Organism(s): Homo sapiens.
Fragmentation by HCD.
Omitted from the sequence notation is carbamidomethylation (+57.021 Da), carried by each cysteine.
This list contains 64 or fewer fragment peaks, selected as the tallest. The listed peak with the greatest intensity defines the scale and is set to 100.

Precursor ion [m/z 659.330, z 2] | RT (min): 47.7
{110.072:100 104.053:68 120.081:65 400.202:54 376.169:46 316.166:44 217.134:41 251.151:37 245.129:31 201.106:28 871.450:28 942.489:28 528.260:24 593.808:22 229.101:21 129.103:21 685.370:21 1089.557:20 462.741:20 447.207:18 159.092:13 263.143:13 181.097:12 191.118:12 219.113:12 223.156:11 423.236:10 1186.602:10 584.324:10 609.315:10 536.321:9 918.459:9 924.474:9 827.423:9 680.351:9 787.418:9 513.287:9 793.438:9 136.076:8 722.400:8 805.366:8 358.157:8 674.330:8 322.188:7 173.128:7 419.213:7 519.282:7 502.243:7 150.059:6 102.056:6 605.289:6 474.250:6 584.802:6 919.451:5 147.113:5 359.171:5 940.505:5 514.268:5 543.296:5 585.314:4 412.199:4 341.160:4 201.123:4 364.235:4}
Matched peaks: y1 +M at 150.059 | y2 +L at 263.143 | y3 +H at 400.202 | y4 +I at 513.287 | y5 +A at 584.324 | y6 +T at 685.370 | y7 +W at 871.450 | y8 +A at 942.489 | y9 +F at 1089.557 | y10 +P at 1186.602 | y10++ at 593.808 | b2 +MP at 229.101 | b3 +F at 376.169 | b4 +A at 447.207 | b7 +WTA at 805.366 | b8 +I at 918.459 | b9++ +H at 528.260 | b10++ +L at 584.802 | y8-H2O at 924.474 | y8-H2O++ at 462.741 | b3-H2O at 358.157 | a2 at 201.106 | a4 at 419.213 | FA-CO internal at 191.118 | PF-CO internal at 217.134 | FA internal at 219.113 | IH-CO internal at 223.156 | PF internal at 245.129 | IH internal at 251.151 | PFA internal at 316.166 | AIH internal at 322.188 | AWT-H2O internal at 341.160 | AWT internal at 359.171 | IHL internal at 364.235 | TAIH internal at 423.236 | PFAW internal at 502.243 | PFAWTA internal at 674.330 | imm. M at 104.053 | imm. H at 110.072 | imm. F at 120.081 | imm. W at 159.092
Peptide call: MPFAWTAIHLM, 99%
PTMs: none
Elemental formula: C63H92N14O13S2
Bonds covered: 10 of 10
Protein: Dedicator of cytokinesis protein 7 (DOCK7, Q96N67)
Species: Homo sapiens
Order not shown by the fragments: none